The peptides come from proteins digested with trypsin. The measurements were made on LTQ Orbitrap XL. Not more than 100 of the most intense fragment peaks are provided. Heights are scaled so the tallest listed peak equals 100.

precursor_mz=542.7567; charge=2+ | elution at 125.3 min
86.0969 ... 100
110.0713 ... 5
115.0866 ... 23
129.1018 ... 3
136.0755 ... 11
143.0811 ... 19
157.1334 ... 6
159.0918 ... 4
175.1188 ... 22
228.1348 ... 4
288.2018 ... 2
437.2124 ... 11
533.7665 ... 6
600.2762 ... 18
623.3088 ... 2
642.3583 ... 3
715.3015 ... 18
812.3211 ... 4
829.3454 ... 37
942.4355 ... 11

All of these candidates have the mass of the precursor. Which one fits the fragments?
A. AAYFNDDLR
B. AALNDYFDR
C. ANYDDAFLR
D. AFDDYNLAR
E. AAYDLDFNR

Candidate B. Per candidate, the matched b and y ions number 4 for A, 7 for B, 2 for C, 1 for D and 3 for E.

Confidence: 0.99
Assigned peaks:
86.10,imm(L/I)
115.09,a2
136.08,imm(Y)
143.08,b2
175.12,y1
228.13,internal LN
437.21,y3
600.28,y4
715.30,y5
812.32,y6-NH3
829.35,y6
942.44,y7